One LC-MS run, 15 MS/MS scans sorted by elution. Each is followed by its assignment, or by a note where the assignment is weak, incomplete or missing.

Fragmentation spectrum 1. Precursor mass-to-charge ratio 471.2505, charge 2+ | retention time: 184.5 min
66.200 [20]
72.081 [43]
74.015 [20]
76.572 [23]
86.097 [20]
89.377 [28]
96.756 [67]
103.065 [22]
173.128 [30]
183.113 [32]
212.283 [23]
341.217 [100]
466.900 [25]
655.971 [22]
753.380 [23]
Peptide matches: {"VTTPSDPPK": "uncertain, 60%"}
Fragment matches:
341.217,y(3)
72.081,immonium V
183.113,b(2)-H2O
173.128,a(2)

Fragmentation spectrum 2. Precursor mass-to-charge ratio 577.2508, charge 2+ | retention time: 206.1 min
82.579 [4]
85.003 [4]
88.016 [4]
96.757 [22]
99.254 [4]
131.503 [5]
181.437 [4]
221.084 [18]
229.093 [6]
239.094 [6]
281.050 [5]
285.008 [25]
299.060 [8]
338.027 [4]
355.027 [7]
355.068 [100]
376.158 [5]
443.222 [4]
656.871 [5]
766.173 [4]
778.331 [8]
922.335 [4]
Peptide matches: {"NNFPASDTC(cam)K": "uncertain, 60%"}
Fragment matches:
778.331,y(7)
229.093,b(2)
376.158,b(3)

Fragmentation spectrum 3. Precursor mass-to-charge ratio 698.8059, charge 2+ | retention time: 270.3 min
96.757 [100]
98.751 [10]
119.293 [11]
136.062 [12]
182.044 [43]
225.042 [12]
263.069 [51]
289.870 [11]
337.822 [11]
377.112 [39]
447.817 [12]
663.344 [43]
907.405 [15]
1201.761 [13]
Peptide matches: {"DM(ox)NLEDPANFSK": "probable, 90%"}
Fragment matches:
263.069,b(2)
663.344,y(6)
377.112,b(3)
907.405,y(8)

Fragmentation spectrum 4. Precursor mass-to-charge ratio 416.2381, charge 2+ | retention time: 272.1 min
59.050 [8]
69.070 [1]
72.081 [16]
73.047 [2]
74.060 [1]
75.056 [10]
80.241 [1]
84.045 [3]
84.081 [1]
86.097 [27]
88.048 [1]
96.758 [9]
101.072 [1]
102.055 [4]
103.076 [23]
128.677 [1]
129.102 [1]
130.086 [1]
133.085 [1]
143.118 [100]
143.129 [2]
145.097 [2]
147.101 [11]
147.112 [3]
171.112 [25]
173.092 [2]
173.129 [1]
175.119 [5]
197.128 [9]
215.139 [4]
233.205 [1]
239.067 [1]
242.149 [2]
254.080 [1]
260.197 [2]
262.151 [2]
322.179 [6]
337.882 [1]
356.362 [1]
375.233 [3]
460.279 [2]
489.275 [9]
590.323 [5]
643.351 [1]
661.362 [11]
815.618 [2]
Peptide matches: {"GIATNLSR": "secure, 99%"}
Fragment matches:
143.118,a(2)
86.097,immonium L/I
171.112,b(2)
661.362,y(6)
489.275,y(4)
322.179,y(6)-H2O^2+
590.323,y(5)
175.119,y(1)
375.233,y(3)
262.151,y(2)
145.097,internal AT-CO
173.092,internal AT
242.149,b(3)
643.351,y(6)-H2O
74.060,immonium T

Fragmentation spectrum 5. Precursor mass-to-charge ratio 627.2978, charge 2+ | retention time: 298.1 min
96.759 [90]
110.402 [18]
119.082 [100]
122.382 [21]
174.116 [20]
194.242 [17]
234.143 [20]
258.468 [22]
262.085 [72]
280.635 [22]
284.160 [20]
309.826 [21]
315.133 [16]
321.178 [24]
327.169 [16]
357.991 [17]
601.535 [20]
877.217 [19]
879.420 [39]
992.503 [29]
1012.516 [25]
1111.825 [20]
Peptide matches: {"TC(cam)IENMALSSK": "probable, 90%"}
Fragment matches:
262.085,b(2)
879.420,y(8)
992.503,y(9)
321.178,y(3)
234.143,y(2)

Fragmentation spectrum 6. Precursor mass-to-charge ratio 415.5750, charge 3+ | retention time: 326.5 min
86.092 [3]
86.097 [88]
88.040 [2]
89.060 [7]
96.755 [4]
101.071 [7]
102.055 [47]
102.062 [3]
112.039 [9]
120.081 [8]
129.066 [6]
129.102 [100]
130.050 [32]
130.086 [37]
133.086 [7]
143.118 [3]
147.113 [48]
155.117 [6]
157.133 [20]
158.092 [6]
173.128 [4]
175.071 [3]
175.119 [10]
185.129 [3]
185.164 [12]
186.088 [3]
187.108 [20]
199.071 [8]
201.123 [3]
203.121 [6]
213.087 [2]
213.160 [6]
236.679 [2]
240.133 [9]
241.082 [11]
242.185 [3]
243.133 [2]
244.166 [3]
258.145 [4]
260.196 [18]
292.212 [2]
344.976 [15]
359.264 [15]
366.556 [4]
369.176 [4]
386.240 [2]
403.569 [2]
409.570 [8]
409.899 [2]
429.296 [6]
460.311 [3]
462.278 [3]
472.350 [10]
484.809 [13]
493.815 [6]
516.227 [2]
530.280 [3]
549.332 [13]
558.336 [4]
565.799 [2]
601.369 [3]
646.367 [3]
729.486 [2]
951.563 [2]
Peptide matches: {"(ac)-SEEKEKIVLK": "secure, 99%"}
Fragment matches:
129.102,y(1)-H2O
86.097,immonium L/I
147.113,y(1)
102.055,a(1)
130.086,y(1)-NH3
130.050,b(1)
260.196,y(2)
359.264,y(3)
549.332,y(9)-H2O^2+
484.809,y(8)-H2O^2+
185.164,internal IV-CO
241.082,b(2)-H2O
472.350,y(4)
240.133,internal EK-H2O
409.570,parent-H2O^3+
493.815,y(8)^2+
429.296,y(7)^2+
213.160,internal IV
558.336,y(9)^2+
258.145,internal EK
242.185,y(2)-H2O
292.212,y(5)-NH3^2+
729.486,y(6)
409.899,parent-NH3^3+
516.227,b(4)
236.679,y(4)^2+
386.240,internal KEK

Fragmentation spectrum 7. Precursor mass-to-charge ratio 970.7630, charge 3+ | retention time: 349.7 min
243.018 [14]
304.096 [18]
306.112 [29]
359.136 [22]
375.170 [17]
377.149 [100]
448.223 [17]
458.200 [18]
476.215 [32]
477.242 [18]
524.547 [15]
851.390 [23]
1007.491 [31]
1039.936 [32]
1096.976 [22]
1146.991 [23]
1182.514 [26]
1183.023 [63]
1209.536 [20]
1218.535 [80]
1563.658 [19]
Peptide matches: {"TGM(ox)AVAATLC(cam)INDEGDMHGVSTADC(cam)AVK": "probable, 90%"}
Fragment matches:
377.149,b(4)
1183.023,y(22)^2+ 13C
476.215,b(5)
1039.936,y(19)^2+
1007.491,y(10)
306.112,b(3)
1182.514,y(22)^2+
1146.991,y(21)^2+
851.390,y(8)
359.136,b(4)-H2O
1209.536,y(23)-NH3^2+
477.242,y(4)
304.096,internal GDM
458.200,b(5)-H2O
375.170,internal TLC(cam)
448.223,a(5)

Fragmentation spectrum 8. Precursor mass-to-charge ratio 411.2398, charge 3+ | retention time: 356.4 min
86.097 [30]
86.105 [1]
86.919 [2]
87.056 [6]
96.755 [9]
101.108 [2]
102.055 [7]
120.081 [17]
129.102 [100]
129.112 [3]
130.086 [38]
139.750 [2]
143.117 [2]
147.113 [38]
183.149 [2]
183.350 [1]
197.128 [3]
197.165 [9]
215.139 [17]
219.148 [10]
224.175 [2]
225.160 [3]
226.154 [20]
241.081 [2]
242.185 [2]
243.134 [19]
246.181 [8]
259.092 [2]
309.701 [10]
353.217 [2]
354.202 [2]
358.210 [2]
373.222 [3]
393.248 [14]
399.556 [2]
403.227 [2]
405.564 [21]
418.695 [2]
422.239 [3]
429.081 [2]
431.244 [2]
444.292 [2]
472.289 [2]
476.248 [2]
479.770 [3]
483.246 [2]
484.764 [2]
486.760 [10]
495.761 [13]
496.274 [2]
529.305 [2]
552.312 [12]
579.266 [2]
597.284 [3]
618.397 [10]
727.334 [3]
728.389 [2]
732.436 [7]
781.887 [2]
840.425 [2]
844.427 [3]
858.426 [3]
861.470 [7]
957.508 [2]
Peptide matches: {"KLEENPKFVK": "secure, 99%"}
Fragment matches:
129.102,y(1)-H2O
130.086,y(1)-NH3
147.113,y(1)
86.097,immonium L/I
405.564,parent-NH3^3+
226.154,internal PK
243.134,internal LE
120.081,immonium F
215.139,internal LE-CO
393.248,y(3)
495.761,y(8)^2+
552.312,y(9)^2+
309.701,y(5)^2+
618.397,y(5)
486.760,y(8)-H2O^2+
246.181,y(2)
732.436,y(6)
861.470,y(7)
102.055,immonium E
87.056,immonium N
597.284,b(5)-NH3
422.239,y(7)-H2O^2+
197.128,y(3)^2+
373.222,internal PKF
225.160,b(2)-NH3
354.202,b(3)-NH3
472.289,internal PKFV
241.081,internal EE-H2O
101.108,a(1)
484.764,b(8)-H2O^2+
259.092,internal EE
483.246,b(4)-NH3
224.175,b(2)-H2O
358.210,y(6)-NH3^2+
353.217,b(3)-H2O
431.244,y(7)^2+
242.185,b(2)

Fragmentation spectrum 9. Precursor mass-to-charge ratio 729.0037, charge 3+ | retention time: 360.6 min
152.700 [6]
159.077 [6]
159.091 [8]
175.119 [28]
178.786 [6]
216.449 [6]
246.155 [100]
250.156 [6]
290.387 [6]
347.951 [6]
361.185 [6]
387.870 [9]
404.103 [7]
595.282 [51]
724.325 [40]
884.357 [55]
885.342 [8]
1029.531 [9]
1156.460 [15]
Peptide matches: {"ASTGEKIWGVGSQC(cam)ESFDAR": "probable, 90%"}
Fragment matches:
246.155,y(2)
884.357,y(7)
595.282,y(5)
724.325,y(6)
175.119,y(1)
1156.460,y(10)
1029.531,b(10)
159.091,immonium W
361.185,y(3)
159.077,b(2)

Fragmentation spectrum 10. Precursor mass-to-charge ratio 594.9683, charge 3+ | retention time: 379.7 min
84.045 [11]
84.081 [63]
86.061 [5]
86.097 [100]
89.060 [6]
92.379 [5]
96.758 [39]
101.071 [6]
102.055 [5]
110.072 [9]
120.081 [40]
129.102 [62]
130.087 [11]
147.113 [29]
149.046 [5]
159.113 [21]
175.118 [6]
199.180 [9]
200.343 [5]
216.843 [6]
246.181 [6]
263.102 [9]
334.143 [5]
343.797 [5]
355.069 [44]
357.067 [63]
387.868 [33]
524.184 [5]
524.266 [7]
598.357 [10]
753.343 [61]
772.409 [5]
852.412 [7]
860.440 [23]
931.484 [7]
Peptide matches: {"KGVDVVFDAVGGDTFEK": "probable, 90%"}
Fragment matches:
84.081,immonium K-NH3
129.102,y(1)-H2O
753.343,y(7)
120.081,immonium F
147.113,y(1)
860.440,b(8)
84.045,immonium E-H2O
130.087,y(1)-NH3
598.357,b(6)
852.412,y(8)
524.266,y(4)
931.484,b(9)
334.143,internal FDA
102.055,immonium E

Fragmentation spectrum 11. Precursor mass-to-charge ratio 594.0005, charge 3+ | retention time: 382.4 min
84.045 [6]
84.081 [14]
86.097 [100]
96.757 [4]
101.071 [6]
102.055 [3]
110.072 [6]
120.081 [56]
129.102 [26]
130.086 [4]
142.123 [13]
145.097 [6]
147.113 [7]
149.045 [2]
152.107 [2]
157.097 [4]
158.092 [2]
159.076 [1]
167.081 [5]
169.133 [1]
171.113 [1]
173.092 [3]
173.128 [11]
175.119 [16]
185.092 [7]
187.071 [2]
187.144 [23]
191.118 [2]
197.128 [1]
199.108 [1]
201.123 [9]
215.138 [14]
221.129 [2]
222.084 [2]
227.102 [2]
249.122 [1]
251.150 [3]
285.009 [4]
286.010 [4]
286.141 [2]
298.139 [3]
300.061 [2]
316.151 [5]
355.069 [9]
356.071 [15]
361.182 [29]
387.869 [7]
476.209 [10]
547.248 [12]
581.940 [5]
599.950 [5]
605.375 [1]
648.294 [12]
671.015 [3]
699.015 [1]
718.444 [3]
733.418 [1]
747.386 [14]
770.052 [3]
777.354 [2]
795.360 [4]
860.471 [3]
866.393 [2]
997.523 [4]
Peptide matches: {"ISDLGLAIHIPSSETVK": "probable, 90%"}
Fragment matches:
86.097,immonium L/I
129.102,y(1)-H2O
747.386,y(7)
84.081,immonium K-NH3
173.128,a(2)
201.123,b(2)
147.113,y(1)
84.045,immonium E-H2O
110.072,immonium H
316.151,b(3)
130.086,y(1)-NH3
997.523,y(9)
860.471,y(8)
102.055,immonium E
298.139,b(3)-H2O
286.141,internal DLG

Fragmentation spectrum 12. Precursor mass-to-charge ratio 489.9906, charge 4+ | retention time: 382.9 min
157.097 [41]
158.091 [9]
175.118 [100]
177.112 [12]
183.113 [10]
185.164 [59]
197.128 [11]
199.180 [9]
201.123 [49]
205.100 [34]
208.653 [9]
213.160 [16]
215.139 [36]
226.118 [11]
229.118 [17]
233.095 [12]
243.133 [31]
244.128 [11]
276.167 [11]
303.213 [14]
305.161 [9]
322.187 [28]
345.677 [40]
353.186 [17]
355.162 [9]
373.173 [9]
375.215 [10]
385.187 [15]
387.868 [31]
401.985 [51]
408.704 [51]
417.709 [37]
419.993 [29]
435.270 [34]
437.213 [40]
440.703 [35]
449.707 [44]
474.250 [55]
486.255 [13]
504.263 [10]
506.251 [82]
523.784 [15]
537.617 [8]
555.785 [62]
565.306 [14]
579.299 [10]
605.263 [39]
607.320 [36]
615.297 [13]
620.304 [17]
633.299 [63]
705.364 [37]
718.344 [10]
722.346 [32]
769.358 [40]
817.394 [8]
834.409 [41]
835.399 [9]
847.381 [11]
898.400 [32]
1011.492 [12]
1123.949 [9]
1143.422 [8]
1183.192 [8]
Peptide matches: {"TMKDELEVIEGM(ox)KFDR": "secure, 99%"}
Fragment matches:
175.118,y(1)
506.251,y(8)^2+
555.785,y(9)^2+
474.250,y(8)-CH4SO^2+
449.707,y(7)^2+
834.409,b(14)^2+
437.213,y(3)
769.358,y(6)
605.263,b(5)
705.364,y(6)-CH4SO
417.709,y(7)-CH4SO^2+
440.703,y(7)-H2O^2+
205.100,a(2)
898.400,y(7)
353.186,y(6)-CH4SO^2+
620.304,y(10)^2+
385.187,y(6)^2+
523.784,y(9)-CH4SO^2+
565.306,y(4)
486.255,internal KDEL
233.095,b(2)
1011.492,y(8)
847.381,b(7)
718.344,b(6)
158.091,y(1)-NH3
355.162,internal KDE-H2O
373.173,internal KDE

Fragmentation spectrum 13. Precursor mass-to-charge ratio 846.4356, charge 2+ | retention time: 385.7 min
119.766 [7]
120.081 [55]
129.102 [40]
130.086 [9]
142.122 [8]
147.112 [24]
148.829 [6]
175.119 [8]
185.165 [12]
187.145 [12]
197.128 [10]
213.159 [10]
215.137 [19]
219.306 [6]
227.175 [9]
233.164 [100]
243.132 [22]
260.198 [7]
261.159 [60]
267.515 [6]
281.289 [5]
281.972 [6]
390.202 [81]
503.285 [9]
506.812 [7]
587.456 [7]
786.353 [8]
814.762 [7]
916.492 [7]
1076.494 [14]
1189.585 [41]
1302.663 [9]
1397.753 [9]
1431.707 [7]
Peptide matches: {"FIEILDNAC(cam)ENILK": "secure, 99%"}
Fragment matches:
233.164,a(2)
390.202,b(3)
261.159,b(2)
120.081,immonium F
1189.585,y(10)
129.102,y(1)-H2O
147.112,y(1)
243.132,internal IE
215.137,internal IE-CO
1076.494,b(9)
1302.663,y(11)
227.175,internal IL
130.086,y(1)-NH3
503.285,b(4)
1431.707,y(12)
260.198,y(2)

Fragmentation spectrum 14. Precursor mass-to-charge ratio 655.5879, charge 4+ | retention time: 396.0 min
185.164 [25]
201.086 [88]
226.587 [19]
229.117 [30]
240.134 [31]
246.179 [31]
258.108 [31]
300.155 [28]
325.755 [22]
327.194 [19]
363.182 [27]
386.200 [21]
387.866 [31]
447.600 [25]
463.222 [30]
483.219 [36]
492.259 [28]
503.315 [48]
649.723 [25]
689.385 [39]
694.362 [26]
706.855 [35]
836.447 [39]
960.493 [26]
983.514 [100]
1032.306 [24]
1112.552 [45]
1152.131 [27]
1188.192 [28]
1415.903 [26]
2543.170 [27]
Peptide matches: {"AEQEKNPQAVIDALEFFDAKEVK": "probable, 90%"}
Fragment matches:
983.514,y(8)
201.086,b(2)
503.315,y(4)
1112.552,y(9)
689.385,y(6)
836.447,y(7)
246.179,y(2)
258.108,internal EQ
463.222,b(8)^2+
229.117,internal ID
492.259,y(8)^2+
300.155,internal IDA
960.493,y(17)^2+
386.200,internal QEK

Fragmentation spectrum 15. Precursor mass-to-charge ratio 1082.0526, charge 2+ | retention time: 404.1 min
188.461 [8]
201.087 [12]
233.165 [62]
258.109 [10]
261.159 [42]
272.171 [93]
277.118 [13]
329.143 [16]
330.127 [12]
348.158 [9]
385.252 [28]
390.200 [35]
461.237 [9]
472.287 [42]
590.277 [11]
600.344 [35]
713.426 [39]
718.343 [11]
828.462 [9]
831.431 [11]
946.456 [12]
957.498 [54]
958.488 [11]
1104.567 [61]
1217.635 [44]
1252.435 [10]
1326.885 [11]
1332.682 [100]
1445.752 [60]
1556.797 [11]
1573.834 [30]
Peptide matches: {"LFEAEQLDLFEDIQSLPR": "secure, 99%"}
Fragment matches:
1332.682,y(11)
272.171,y(2)
233.165,a(2)
1104.567,y(9)
1445.752,y(12)
957.498,y(8)
1217.635,y(10)
261.159,b(2)
472.287,y(4)
713.426,y(6)
390.200,b(3)
600.344,y(5)
1573.834,y(13)
385.252,y(3)
329.143,internal AEQ
277.118,internal FE
201.087,internal EA
946.456,b(8)
330.127,internal EAE
590.277,b(5)
1556.797,y(13)-NH3
831.431,b(7)
718.343,b(6)
258.109,internal EQ
828.462,y(7)
461.237,b(4)

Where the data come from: The sample analysed here came from Trichoplax sp. H2. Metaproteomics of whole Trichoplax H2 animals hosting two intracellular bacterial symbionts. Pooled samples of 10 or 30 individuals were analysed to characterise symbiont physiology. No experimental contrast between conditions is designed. Sample conditions: material: whole animals. Proteins were digested with trypsin. Instrument used: Q Exactive. Fragmentation used: HCD.